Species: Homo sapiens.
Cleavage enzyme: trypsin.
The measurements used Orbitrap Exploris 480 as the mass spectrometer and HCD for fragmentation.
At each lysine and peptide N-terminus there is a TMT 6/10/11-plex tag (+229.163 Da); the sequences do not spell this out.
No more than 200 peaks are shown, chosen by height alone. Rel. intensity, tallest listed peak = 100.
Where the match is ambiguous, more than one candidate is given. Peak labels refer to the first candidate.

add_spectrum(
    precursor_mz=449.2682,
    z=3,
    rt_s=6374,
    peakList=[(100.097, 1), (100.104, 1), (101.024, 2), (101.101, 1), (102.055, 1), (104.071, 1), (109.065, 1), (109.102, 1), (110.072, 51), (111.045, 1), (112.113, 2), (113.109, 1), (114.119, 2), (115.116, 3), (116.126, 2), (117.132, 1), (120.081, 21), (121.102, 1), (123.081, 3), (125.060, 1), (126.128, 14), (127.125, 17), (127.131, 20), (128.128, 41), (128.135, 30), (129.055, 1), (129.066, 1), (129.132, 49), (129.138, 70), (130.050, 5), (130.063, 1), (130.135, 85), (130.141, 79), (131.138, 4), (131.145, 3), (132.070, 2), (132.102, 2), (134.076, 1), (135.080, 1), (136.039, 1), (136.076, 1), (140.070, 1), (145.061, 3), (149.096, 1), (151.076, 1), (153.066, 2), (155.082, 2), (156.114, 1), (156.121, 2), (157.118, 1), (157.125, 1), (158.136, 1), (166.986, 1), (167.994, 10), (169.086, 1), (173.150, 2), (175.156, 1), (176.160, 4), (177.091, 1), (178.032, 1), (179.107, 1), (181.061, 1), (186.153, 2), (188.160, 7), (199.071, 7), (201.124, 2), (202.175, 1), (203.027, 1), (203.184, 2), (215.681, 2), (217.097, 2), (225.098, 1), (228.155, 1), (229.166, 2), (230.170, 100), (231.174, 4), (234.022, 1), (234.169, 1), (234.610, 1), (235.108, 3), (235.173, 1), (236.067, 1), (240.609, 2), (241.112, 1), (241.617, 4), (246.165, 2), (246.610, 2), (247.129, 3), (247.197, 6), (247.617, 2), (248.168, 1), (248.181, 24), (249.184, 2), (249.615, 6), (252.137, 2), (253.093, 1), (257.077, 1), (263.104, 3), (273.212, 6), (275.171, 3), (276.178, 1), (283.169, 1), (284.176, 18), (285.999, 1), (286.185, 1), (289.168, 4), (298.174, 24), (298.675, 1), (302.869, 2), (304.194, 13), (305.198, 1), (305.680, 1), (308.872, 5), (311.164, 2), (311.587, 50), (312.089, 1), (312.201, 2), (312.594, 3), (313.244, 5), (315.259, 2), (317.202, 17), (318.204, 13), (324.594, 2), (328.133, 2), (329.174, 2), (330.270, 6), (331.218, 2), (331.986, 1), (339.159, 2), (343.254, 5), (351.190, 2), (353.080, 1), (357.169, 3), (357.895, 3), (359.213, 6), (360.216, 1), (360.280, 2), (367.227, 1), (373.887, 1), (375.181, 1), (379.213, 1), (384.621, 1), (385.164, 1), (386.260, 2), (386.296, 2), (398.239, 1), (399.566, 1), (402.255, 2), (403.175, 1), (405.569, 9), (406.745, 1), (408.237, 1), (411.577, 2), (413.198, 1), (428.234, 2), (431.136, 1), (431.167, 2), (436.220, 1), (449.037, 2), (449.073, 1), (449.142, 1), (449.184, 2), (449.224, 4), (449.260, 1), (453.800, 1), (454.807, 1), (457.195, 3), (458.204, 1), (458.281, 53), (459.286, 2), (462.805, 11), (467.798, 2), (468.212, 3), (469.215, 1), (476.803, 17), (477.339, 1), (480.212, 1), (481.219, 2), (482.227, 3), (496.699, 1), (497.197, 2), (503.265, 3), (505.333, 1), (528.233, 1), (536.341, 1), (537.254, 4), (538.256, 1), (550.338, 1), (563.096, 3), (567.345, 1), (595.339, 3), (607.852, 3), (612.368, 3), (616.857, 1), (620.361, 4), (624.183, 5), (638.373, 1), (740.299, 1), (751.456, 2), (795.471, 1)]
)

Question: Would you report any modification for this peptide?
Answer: No modification to report.

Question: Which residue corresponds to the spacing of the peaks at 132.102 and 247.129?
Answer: Difference 115.027, in line with aspartate (D) (residue mass 115.027).

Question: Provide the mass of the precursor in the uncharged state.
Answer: (m/z − 1.00728) × 3 = 1344.783 Da.

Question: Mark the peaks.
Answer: y(1) (132.102); y(2) (247.129); y(4) (751.456); b(1) (343.254); b(2) (458.281); b(3) (595.339); b(3)++ (298.174); b(4)++ (476.803); b(5)++ (550.338); b(6)++ (607.852); y(4)-H2O++ (367.227); b(3)-H2O++ (289.168); b(4)-H2O++ (467.798); a(1) (315.259); a(3) (567.345); KFD internal (620.361); imm. H (110.072); imm. F (120.081); cleaved tag (230.170); reporter (126.128); reporter (127.125); reporter (127.131); reporter (128.128); reporter (128.135); reporter (129.132); reporter (129.138); reporter (130.135); reporter (130.141); reporter (131.138); reporter (131.145); cleaved tag isotope (231.174); b(3)++ isotope (298.675); b(2) isotope (459.286)

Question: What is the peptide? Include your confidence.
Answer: LDHKFDL - highly likely, 95%

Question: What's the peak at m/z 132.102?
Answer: m/z 132.102 is labelled y(1), which refers to the last residue (L), charge 1+.

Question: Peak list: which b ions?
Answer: b1, b2, b3, b4, b5 and b6.